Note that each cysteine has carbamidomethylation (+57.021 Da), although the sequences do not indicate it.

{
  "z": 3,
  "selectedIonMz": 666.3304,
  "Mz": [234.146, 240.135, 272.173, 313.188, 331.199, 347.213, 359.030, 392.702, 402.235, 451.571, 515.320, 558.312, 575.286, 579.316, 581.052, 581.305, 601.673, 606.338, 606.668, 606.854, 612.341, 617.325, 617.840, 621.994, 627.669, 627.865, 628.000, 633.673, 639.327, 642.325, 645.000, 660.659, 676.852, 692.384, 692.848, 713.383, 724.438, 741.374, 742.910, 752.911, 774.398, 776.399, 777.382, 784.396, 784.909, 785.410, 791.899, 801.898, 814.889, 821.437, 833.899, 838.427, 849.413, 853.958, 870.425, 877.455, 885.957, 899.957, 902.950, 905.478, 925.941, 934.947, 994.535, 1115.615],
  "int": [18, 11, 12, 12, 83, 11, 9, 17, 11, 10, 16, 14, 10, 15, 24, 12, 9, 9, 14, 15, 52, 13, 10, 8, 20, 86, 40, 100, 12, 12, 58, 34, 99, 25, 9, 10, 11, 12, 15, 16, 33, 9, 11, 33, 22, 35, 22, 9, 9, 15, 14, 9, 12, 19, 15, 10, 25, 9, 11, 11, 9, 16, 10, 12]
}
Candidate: KETERAS[Phospho]PIKM[Oxidation]DLAPSK
Estimated confidence: 95%
Modifications: phosphorylation on S7 and oxidation on M11
Elemental formula: C81H142N23O31PS
Mass error: -0.3 ppm
Explained intensity: 51%
Backbone bonds with an ion: 10 of 16
Neutral mass: 1995.969 Da
Stretches of unproven order: T3-S7, P8-I9, M11-D12
Peak identities: p-H3PO4(3+) (633.673); y3 (331.199); p-CH4SO(3+) (645.000); y6-H2O (612.341); b14-H3PO4(2+) 13C (785.410); p-NH3(3+) (660.659); b7-H3PO4 (784.396); y16-H3PO4(2+) (885.957); b14-H3PO4(2+) (784.909); y2 (234.146); b7-H3PO4(2+) (392.702); y16(2+) (934.947); y5 (515.320); y15-H3PO4(2+) (821.437); y15(2+) (870.425); y10(2+) (558.312); b14(2+) (833.899); y3-H2O (313.188); y10 (1115.615); b2-H2O (240.135); y4 (402.235); y8 (905.478); y7 (777.382); y16-CH4SO(2+) (902.950); b9-H3PO4 (994.535); y7-CH4SO (713.383); b12-H3PO4(2+) (692.848); y15-CH4SO(2+) (838.427); b16(2+) (925.941)

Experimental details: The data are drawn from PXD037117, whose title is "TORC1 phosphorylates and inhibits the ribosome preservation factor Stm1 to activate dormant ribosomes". The study covers Saccharomyces cerevisiae and Homo sapiens. Recorded for this sample: extract: phosphopeptides (Fe(III)-IMAC enrichment). Note that the instrument was Orbitrap Fusion Lumos.